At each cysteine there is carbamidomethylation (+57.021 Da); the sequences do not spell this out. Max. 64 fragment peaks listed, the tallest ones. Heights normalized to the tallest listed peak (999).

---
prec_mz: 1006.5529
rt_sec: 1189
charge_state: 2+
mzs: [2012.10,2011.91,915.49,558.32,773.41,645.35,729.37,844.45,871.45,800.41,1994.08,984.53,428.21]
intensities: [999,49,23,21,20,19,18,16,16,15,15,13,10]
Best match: KDVTADVAALLAAQSPSVQK
Probability correct: 90%
Modified residues: none; Formula: C87H150N24O30; Precursor mass error: -1.8 ppm; Explained intensity: 94%; Bonds covered: 9 of 19; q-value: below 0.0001; Protein: General substrate transporter (Amuc_0419, B2UNE5); Protein positions: 377-396; Order not shown by the fragments: K1-V7, P16-K20
Annotation:
y5+: 558.32
y6+: 645.35
y7+: 773.41
y8+: 844.45
y9+: 915.49
b7+: 729.37
b8+: 800.41
b9+: 871.45
b10+: 984.53
prec+: 2012.10

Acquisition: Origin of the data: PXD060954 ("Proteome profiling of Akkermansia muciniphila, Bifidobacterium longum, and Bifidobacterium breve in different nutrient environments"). Organism(s): Akkermansia muciniphila ATCC BAA-835. Experimental condition: strain: ATCC BAA-835; treatment: monoculture; medium: BHI base medium; material: cell pellet; time: 24 h. The protein sample was treated with trypsin for digestion. The experiment used timsTOF Pro as its mass spectrometer.